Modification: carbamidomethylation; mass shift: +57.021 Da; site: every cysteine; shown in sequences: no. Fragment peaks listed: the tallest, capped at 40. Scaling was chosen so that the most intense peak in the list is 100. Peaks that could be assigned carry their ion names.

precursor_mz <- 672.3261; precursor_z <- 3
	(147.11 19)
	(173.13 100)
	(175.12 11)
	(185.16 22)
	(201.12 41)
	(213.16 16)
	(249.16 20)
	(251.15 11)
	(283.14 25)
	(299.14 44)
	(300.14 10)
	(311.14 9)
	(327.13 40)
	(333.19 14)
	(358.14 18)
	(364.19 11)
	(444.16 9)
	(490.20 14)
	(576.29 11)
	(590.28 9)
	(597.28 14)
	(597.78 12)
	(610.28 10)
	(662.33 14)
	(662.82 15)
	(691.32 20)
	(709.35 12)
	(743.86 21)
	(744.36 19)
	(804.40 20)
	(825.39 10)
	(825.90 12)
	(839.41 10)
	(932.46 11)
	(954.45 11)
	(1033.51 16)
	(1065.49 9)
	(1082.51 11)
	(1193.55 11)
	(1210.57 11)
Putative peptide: none found

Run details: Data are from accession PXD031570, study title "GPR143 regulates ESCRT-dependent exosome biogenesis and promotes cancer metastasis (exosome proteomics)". Sample: Homo sapiens. Conditions of this sample: strain: MCF7; material: exosomes. Measurements were performed with Q Exactive as the instrument. Low-resolution MS/MS; allow 0.5 m/z on fragment masses.